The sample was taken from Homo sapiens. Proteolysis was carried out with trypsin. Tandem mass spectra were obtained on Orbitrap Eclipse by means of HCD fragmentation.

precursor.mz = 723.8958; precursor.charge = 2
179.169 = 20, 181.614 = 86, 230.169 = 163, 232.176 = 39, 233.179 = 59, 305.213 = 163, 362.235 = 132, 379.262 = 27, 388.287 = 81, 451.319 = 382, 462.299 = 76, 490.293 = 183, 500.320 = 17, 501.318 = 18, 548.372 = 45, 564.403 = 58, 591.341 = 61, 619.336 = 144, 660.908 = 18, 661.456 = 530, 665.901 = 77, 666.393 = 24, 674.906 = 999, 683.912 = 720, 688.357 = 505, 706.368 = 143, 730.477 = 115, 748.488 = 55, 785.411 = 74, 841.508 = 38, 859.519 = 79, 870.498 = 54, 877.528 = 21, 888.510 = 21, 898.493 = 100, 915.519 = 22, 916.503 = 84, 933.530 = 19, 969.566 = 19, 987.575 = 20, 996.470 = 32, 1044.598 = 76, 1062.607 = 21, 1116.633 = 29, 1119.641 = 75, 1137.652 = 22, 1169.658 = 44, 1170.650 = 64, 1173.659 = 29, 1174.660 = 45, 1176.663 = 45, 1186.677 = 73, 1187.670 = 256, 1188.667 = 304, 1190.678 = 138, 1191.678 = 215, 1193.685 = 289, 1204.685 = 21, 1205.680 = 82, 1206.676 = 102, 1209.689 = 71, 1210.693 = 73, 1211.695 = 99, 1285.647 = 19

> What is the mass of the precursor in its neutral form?
The calculation (m/z − 1.00728) × 2 returns 1445.777 Da.

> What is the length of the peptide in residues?
A total of 7 residues.

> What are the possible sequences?
[TMTpro]-GQES[Phospho]PLK[TMTpro]
Estimated probability: 0.99

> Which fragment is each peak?
305.213 = cleaved tag | 362.235 = b1 | 451.319 = y1 | 462.299 = a2 | 490.293 = b2 | 564.403 = y2 | 591.341 = a3 | 619.336 = b3 | 661.456 = y3 | 674.906 = precursor-H3PO4²⁺ | 688.357 = b4-H3PO4 | 730.477 = y4-H3PO4 | 785.411 = b5-H3PO4 | 859.519 = y5-H3PO4 | 898.493 = b6-H3PO4 | 987.575 = y6-H3PO4 | 996.470 = b6